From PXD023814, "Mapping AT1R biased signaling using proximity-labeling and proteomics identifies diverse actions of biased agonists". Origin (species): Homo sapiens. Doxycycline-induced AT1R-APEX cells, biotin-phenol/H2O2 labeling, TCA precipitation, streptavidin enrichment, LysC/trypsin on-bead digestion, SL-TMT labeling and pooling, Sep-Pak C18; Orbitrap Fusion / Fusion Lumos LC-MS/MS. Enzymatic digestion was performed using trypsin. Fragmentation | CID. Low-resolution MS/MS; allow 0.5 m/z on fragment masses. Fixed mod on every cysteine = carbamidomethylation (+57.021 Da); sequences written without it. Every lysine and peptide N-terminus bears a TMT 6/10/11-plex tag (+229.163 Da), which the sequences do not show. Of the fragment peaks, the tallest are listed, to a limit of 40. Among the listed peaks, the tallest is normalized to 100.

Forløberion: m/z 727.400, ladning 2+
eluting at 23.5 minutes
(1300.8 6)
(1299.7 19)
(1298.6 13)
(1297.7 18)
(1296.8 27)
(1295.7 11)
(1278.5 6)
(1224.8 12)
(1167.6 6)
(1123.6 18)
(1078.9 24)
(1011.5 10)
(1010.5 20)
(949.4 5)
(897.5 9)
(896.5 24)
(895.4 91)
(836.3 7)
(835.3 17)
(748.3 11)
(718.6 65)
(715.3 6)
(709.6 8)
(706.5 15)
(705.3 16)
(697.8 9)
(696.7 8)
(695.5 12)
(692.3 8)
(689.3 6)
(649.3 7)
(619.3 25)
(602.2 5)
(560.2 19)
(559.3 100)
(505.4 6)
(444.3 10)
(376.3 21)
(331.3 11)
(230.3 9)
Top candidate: TLDFENEK
Match confidence: confident
PTMs: only the fixed ones
Cleavages seen: 7 of 7
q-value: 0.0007
Protein: Centrosomal protein of 55 kDa (CEP55, Q53EZ4)
Residues: 360-367
Protein's organism: Homo sapiens
Measured neutral mass: 1452.785 Da
Specificity: one end was not made by the enzyme
Order not fixed by the main ion series: none
Assignments:
| m/z | ion |
|---|---|
| 331.3 | b1 |
| 376.3 | y1 |
| 444.3 | b2 |
| 505.4 | y2 |
| 559.3 | b3 |
| 560.2 | b3 iso1 |
| 602.2 | y3-NH3 |
| 619.3 | y3 |
| 689.3 | b4-NH3 |
| 718.6 | parent-H2O++ |
| 748.3 | y4 |
| 835.3 | b5 |
| 836.3 | b5 iso1 |
| 895.4 | y5 |
| 896.5 | y5 iso1 |
| 949.4 | b6 |
| 1010.5 | y6 |
| 1011.5 | y6 iso1 |
| 1123.6 | y7 |